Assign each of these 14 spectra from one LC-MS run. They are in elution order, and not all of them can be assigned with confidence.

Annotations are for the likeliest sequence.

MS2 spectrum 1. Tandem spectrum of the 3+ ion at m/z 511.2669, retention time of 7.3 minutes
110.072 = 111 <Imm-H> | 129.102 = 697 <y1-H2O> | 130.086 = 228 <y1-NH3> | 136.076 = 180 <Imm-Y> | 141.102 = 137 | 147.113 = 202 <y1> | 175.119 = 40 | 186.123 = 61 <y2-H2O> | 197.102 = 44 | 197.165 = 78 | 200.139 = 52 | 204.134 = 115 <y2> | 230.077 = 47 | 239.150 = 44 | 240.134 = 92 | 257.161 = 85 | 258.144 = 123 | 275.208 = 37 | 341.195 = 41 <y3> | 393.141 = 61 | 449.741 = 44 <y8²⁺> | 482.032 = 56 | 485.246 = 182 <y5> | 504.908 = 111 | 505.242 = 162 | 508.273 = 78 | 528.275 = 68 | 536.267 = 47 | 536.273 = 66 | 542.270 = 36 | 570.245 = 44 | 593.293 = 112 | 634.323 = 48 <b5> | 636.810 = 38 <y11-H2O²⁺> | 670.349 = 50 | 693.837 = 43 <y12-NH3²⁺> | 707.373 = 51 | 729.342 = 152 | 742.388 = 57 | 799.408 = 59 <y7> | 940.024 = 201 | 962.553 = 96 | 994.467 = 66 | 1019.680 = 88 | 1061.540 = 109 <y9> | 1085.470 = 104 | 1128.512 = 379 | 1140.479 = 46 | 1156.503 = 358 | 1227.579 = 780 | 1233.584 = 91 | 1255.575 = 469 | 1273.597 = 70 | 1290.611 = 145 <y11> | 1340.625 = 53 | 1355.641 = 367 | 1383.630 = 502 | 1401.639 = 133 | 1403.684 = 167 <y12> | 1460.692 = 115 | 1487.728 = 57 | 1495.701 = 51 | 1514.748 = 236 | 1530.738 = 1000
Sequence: KINDYVEK(+57.02)GSHGK
Confidence: 0.40
Runners-up: KINDYVE(+57.02)KGSHGK (0.25); KINDYVEKGSH(+57.02)GK (0.05); something unlisted (0.30)

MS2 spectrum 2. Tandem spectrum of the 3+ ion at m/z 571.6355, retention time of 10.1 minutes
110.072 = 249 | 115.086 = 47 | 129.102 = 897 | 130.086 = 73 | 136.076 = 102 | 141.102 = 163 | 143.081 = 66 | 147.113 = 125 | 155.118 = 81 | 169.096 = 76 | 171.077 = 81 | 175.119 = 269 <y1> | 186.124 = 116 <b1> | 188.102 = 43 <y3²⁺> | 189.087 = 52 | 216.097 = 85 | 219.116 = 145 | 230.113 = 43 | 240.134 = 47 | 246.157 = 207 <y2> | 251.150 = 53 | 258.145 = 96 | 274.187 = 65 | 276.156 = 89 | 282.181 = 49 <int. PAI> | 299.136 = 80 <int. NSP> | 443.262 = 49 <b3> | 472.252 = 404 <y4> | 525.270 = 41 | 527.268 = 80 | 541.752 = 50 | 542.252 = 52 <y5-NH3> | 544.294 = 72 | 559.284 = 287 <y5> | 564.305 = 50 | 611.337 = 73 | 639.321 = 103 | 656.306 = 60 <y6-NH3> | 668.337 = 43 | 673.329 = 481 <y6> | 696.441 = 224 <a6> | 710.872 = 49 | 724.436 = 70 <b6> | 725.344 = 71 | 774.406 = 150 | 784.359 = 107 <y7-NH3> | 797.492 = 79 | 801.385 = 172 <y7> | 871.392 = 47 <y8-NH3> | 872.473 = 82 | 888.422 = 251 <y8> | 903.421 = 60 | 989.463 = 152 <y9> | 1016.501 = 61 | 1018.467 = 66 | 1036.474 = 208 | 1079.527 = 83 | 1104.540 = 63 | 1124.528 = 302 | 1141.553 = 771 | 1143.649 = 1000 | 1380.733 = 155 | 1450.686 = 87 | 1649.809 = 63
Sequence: (+57.02)-KKEPAITSQNSPEAR
Confidence: 0.55
Runners-up: KK(+57.02)EPAITSQNSPEAR (0.10); K(+57.02)KEPAITSQNSPEAR (0.05); something unlisted (0.30)

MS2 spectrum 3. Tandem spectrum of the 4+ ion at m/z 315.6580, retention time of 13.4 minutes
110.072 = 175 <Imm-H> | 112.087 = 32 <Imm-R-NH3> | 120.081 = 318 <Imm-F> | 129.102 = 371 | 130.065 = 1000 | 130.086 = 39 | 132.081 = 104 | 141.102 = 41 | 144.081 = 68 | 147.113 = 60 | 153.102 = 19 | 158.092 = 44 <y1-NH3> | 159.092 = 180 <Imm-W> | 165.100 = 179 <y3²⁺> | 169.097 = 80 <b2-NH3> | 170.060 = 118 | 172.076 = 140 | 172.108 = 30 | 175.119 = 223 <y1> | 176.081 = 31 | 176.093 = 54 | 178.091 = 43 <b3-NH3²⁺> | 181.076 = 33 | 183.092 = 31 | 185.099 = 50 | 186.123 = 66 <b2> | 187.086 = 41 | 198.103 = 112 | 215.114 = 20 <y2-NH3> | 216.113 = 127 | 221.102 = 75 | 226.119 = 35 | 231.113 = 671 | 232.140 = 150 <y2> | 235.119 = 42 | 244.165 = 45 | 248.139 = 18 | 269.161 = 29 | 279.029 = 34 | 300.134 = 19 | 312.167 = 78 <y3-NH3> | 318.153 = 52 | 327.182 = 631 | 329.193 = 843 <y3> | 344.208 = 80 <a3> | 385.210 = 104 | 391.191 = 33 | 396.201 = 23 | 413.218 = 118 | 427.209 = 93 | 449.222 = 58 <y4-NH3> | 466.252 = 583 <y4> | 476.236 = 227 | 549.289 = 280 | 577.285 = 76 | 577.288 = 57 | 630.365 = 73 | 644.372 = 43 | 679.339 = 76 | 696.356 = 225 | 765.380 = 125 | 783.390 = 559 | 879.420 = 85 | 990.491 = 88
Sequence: KGWSFM(+57.02)HPGR
Confidence: 0.40
Runners-up: (+57.02)-KGWSFMHPGR (0.15); something unlisted (0.45)

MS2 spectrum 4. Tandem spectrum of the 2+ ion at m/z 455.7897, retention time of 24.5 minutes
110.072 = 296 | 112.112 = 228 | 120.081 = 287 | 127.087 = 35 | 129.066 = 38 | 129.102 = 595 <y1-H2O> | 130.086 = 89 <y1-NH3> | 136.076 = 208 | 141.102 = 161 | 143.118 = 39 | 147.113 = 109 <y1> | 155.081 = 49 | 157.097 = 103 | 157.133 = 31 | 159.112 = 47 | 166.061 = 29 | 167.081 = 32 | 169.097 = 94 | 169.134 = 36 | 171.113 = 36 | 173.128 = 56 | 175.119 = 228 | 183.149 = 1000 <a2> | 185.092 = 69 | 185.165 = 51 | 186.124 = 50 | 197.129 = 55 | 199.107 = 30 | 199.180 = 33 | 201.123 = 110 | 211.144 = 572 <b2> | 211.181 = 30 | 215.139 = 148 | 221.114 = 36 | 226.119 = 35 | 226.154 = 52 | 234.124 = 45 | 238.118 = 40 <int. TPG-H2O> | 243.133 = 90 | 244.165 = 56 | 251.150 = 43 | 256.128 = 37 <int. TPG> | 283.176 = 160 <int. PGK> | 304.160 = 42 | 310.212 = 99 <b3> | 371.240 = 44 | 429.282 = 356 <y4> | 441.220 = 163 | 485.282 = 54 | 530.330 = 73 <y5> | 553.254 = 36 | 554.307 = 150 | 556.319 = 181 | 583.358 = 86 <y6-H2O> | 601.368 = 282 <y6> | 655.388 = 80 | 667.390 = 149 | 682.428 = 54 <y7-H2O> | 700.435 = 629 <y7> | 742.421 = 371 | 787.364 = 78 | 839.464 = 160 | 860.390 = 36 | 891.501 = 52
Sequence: (+26.02)-ALVATPGKK
Confidence: 0.80
Runners-up: something unlisted (0.20)

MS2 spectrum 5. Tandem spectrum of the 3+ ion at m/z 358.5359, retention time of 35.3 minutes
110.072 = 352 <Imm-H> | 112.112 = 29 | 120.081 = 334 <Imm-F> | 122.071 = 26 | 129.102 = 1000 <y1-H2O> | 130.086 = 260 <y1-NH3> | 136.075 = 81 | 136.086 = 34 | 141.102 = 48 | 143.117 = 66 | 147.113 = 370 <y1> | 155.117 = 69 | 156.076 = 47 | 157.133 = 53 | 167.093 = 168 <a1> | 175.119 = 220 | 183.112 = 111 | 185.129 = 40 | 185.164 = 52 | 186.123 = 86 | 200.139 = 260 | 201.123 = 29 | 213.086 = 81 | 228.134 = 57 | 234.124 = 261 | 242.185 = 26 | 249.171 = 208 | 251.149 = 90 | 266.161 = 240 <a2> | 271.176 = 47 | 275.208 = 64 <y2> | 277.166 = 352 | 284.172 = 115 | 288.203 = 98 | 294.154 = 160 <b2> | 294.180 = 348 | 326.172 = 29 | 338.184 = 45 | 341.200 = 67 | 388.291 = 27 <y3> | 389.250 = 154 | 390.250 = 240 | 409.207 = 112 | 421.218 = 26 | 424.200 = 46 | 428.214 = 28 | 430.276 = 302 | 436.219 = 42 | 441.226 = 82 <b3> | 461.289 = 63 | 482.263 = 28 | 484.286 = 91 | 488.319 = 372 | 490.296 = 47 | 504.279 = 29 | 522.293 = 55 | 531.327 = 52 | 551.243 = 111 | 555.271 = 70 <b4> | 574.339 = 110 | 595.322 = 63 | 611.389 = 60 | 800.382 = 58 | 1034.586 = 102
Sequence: H(+57.02)VFNMLKK
Confidence: 0.45
Runners-up: (+57.02)-HVFNMLKK (0.25); something unlisted (0.30)

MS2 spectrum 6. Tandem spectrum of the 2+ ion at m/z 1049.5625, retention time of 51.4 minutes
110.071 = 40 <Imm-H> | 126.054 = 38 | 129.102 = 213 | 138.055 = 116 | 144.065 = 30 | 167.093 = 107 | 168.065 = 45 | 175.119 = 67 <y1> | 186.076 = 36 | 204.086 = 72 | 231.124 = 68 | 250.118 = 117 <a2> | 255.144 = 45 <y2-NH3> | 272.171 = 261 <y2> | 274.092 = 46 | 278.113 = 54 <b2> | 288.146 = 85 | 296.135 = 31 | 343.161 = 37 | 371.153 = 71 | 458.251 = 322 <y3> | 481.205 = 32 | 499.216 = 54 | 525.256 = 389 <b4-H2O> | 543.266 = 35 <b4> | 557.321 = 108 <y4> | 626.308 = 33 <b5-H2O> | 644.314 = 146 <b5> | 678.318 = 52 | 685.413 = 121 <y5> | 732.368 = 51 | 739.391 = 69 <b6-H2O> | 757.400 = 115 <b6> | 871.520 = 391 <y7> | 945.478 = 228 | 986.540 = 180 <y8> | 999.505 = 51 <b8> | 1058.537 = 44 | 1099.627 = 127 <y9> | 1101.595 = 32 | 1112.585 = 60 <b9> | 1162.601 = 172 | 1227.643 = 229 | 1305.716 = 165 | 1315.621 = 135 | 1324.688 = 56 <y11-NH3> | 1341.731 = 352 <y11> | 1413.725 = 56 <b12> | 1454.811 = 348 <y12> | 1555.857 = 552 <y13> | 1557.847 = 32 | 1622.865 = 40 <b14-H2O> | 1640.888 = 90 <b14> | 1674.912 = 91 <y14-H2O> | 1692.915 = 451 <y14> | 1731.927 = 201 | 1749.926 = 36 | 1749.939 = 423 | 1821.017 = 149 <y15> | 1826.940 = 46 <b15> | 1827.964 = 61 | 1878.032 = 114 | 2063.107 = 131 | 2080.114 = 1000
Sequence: (+57.02)-GYKHTLNQIDSVKVWPR
Confidence: 0.45
Runners-up: GYKH(+57.02)TLNQIDSVKVWPR (0.15); GYK(+57.02)HTLNQIDSVKVWPR (0.05); something unlisted (0.35)

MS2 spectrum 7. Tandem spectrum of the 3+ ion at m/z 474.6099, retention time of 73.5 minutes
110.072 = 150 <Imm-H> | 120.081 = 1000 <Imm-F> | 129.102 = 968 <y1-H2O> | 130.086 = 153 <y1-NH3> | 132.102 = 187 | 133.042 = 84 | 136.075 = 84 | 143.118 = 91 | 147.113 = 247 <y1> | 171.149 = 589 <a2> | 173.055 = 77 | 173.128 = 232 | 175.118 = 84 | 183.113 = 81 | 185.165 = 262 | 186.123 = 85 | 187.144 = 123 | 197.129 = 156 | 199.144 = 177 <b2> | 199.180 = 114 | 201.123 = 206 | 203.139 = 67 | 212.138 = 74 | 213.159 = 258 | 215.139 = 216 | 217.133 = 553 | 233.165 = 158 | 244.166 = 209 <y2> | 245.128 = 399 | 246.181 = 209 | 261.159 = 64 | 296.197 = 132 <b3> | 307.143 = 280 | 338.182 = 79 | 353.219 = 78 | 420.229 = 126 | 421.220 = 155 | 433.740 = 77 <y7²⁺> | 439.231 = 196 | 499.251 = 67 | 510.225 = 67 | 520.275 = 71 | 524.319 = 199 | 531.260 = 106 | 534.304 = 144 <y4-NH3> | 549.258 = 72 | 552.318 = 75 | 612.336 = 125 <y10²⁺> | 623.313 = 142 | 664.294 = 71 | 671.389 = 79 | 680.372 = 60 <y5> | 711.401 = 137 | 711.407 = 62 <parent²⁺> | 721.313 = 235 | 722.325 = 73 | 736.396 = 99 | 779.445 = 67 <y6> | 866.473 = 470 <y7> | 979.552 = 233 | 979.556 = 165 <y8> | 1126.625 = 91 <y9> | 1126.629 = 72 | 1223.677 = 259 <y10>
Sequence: VVPFISVEH(+57.02)IPK
Confidence: 0.70
Runners-up: VVPFISVE(+57.02)HIPK (0.05); something unlisted (0.25)

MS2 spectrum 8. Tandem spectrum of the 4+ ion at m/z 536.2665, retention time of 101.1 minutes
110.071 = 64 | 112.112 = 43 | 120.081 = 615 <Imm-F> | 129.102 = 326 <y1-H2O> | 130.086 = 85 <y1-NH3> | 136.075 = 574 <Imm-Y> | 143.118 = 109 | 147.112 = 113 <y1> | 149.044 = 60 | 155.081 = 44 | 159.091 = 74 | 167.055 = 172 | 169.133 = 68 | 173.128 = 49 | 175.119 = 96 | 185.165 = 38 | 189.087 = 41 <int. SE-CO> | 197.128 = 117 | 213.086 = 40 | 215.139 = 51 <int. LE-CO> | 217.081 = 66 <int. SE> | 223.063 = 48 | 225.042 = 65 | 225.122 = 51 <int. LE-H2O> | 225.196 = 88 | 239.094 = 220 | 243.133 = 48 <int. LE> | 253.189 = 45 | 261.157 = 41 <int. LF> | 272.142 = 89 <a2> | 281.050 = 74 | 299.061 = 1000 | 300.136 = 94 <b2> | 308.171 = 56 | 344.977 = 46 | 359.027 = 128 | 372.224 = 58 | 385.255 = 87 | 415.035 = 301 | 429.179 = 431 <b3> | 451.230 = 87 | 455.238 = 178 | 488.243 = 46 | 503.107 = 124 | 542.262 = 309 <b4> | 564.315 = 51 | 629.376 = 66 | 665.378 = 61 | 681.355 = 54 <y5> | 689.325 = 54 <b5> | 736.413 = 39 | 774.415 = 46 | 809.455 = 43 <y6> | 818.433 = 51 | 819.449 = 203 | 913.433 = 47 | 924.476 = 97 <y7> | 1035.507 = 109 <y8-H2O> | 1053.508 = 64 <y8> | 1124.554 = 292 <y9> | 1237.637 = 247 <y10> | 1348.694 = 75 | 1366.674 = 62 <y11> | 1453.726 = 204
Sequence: (+26.02)-C(+57.02)LELFSELAEDKENYKK
Confidence: 0.90
Modifications: an acetaldehyde adduct on the N-terminus and carbamidomethylation on C1
Explained intensity: 47%
From protein: Heat shock protein HSP 90-beta (HSP90AB1, P08238)
Position in protein: 412-428
Organism: Homo sapiens
Residues the ladder does not order: C1-L2, E13-K16

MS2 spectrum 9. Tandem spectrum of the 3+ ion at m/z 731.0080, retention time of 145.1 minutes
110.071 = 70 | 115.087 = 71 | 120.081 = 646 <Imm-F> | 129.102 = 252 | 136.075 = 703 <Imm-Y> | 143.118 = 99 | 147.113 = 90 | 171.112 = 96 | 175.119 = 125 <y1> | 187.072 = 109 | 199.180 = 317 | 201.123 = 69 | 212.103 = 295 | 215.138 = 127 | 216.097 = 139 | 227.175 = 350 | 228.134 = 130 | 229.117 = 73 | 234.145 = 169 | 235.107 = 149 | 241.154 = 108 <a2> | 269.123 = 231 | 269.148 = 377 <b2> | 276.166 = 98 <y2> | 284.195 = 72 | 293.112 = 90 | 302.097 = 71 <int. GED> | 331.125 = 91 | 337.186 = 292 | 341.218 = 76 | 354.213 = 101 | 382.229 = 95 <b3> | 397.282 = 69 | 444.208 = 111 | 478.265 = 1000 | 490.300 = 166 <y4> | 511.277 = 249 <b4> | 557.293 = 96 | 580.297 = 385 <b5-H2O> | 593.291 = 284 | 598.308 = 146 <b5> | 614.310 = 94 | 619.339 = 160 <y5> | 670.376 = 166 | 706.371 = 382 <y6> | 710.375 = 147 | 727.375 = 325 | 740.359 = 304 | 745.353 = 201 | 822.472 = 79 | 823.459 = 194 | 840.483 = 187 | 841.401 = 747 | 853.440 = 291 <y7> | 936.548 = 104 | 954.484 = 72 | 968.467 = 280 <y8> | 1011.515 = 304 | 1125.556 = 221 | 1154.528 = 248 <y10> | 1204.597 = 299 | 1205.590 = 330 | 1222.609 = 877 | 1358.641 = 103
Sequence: (+26.02)-IEIESFYEGEDFSETLTR
Confidence: 0.90
Modifications: an acetaldehyde adduct on the N-terminus
Explained intensity: 31%
From protein: Endoplasmic reticulum chaperone BiP (HSPA5, P11021)
Position in protein: 307-324
Organism: Homo sapiens
Residues the ladder does not order: I1-E2, F6-E8, G9-E10, T15-L16

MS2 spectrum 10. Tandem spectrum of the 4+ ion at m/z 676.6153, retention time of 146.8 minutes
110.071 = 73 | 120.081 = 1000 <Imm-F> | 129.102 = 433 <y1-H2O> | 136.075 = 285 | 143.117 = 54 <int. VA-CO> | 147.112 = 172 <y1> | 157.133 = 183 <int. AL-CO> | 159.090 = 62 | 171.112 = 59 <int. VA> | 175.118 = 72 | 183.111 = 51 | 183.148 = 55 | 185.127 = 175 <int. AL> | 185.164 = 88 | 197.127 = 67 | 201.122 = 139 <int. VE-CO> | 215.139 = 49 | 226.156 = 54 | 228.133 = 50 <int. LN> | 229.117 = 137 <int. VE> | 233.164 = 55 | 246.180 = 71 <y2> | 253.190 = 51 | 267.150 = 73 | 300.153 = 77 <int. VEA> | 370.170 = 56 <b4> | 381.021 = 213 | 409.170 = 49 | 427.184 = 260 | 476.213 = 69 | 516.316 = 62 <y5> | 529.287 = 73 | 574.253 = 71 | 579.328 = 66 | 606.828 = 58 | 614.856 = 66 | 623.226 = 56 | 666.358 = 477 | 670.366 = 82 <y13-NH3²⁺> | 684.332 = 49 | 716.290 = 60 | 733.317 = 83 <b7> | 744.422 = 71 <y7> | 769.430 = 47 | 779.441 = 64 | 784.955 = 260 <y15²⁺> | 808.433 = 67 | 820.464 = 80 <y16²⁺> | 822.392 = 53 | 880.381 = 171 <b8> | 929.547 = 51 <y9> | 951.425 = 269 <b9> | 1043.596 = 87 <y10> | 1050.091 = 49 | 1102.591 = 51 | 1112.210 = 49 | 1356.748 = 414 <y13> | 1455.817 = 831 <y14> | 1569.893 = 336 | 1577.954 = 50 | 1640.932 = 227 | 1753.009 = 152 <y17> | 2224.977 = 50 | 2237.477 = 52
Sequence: (+57.02)-GPGTSFEFALAIVEALNGKEVAAQVK
Confidence: 0.70
Runners-up: something unlisted (0.30)

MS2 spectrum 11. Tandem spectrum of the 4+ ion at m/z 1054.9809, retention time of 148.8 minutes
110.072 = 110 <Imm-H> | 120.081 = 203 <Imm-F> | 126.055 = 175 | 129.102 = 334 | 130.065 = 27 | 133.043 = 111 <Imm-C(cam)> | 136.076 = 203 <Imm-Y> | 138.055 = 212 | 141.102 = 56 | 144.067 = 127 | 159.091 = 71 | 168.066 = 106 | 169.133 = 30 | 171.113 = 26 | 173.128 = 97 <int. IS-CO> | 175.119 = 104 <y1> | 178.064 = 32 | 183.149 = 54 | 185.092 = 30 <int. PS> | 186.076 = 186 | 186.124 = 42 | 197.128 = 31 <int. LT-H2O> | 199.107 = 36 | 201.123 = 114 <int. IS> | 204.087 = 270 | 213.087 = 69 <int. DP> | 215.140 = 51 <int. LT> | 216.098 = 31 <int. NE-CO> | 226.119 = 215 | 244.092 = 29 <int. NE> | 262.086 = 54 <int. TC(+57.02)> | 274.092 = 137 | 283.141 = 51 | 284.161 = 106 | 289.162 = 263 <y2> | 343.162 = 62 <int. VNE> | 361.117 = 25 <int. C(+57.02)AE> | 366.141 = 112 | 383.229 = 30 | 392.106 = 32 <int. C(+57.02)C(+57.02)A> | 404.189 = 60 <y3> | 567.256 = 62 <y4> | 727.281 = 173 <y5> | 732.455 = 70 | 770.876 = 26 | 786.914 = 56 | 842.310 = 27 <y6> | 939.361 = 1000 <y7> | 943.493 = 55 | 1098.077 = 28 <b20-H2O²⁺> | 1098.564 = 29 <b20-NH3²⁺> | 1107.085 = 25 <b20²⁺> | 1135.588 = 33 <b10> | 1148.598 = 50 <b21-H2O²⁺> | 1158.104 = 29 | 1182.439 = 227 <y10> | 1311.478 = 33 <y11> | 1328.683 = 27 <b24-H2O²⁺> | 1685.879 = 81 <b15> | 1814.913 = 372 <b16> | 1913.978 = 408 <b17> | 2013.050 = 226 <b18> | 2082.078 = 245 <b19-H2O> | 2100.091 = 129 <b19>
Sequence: KFPSGTFEQISHLVNEVVSLTVTC(+57.02)C(+57.02)AEGADPDC(+57.02)YDNR isolated at M+1
Confidence: 0.90
Modifications: carbamidomethylation on C24, carbamidomethylation on C25 and carbamidomethylation on C33
Explained intensity: 65%
From protein: Vitamin D-binding protein (GC, Q3MHN5)
Position in protein: 51-87
Organism: Bos taurus
Residues the ladder does not order: K1-I10, S11-N15, T21-A26, G28-D30

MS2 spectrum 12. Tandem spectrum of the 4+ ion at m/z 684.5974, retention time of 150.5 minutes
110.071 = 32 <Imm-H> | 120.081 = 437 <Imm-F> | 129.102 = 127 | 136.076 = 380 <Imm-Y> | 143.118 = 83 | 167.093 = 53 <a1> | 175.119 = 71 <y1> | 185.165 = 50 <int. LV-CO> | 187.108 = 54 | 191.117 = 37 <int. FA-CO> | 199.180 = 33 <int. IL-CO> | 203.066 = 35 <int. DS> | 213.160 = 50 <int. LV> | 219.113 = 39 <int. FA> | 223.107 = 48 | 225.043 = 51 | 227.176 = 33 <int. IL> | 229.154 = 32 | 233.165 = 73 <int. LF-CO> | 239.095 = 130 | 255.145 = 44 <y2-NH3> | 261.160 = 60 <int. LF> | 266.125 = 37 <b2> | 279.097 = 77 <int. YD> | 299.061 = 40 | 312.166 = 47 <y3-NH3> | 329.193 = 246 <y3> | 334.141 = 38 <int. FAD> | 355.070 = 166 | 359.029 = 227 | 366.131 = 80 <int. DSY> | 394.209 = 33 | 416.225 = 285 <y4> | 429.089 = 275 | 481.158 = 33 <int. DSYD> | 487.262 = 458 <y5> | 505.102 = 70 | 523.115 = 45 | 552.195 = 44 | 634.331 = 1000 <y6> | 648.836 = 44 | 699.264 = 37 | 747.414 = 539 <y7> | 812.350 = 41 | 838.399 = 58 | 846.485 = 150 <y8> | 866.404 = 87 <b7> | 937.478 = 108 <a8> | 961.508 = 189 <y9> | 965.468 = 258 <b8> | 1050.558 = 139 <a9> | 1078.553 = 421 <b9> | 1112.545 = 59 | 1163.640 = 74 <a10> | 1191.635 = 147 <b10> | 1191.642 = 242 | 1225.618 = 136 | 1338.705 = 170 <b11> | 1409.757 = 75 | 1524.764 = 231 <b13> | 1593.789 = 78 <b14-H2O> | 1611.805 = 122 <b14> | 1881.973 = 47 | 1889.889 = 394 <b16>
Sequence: (+57.02)-HADKEDLVILFADSYDVLFASGPR
Confidence: 0.60
Runners-up: H(+57.02)ADKEDLVILFADSYDVLFASGPR (0.10); something unlisted (0.30)

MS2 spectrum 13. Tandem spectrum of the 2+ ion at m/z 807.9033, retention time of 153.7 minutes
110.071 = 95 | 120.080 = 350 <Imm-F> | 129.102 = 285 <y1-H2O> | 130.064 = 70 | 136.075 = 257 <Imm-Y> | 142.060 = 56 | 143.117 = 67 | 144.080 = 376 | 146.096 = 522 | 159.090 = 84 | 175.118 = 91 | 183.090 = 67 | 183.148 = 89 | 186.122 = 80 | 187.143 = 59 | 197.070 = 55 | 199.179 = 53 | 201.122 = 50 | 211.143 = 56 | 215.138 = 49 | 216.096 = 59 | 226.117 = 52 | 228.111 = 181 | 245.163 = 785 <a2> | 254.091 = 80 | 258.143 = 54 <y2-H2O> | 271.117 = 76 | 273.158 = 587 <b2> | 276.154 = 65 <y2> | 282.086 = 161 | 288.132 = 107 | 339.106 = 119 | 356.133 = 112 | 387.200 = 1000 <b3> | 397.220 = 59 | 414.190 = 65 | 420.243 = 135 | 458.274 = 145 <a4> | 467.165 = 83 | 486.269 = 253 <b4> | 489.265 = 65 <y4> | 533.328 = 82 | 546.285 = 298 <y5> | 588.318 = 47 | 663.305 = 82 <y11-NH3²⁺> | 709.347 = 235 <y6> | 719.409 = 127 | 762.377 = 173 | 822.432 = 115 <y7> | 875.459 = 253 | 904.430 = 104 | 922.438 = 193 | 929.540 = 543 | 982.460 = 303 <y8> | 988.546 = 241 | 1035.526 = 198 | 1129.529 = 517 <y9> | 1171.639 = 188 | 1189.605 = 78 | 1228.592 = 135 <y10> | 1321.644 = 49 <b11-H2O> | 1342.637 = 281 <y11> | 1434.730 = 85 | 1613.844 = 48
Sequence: (+26.02)-VFNVFC(+57.02)LYGNVEK
Confidence: 0.85
Runners-up: something unlisted (0.15)
Modifications: an acetaldehyde adduct on the N-terminus and carbamidomethylation on C6
Explained intensity: 51%
From protein: Heterogeneous nuclear ribonucleoprotein L (HNRNPL, P14866)
Position in protein: 399-411
Organism: Homo sapiens
Residues the ladder does not order: V1-F2, N10-V11, E12-K13

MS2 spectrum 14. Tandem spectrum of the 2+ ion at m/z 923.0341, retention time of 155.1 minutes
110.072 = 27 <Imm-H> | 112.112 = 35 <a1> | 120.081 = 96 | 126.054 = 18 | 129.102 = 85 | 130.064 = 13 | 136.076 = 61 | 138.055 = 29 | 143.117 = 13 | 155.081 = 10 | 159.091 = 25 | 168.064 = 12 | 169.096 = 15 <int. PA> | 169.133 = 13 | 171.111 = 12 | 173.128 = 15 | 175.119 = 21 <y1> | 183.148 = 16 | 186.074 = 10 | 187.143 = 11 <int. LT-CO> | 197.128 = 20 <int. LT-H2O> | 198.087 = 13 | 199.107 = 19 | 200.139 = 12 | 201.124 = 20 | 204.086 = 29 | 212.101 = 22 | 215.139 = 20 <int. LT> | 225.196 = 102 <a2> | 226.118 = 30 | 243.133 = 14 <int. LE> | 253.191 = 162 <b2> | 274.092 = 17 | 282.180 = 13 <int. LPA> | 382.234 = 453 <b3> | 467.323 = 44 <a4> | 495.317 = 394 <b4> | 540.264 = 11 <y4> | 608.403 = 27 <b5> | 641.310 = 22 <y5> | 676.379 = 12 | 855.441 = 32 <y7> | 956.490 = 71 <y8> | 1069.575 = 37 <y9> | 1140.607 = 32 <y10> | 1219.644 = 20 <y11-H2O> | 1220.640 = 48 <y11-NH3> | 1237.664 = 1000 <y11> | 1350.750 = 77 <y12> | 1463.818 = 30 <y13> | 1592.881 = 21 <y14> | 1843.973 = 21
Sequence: (+26.02)-ILELLPALTTLTNHNR
Confidence: 0.90
Modifications: an acetaldehyde adduct on the N-terminus
Explained intensity: 82%
From protein: Fibrillin-1 (FBN1, P35555)
Position in protein: 2777-2792
Organism: Homo sapiens
Residues the ladder does not order: I1-L2, T10-L11, N13-N15

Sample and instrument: The sample is from Homo sapiens. The study asks which proteins glioblastoma cells secrete under hypoxia in a PERK-dependent way. Conditioned serum-free media from LN308 cells were collected after 72 h under hypoxia or normoxia, with or without the PERK inhibitor GSK2606414, and analysed by label-free shotgun proteomics. Sample details: strain: LN308 glioblastoma cell line; material: conditioned medium (secretome); medium: serum-free DMEM; extract: ethanol-precipitated proteins, tryptic digest. The proteins were cleaved with trypsin. Data were collected on Q Exactive.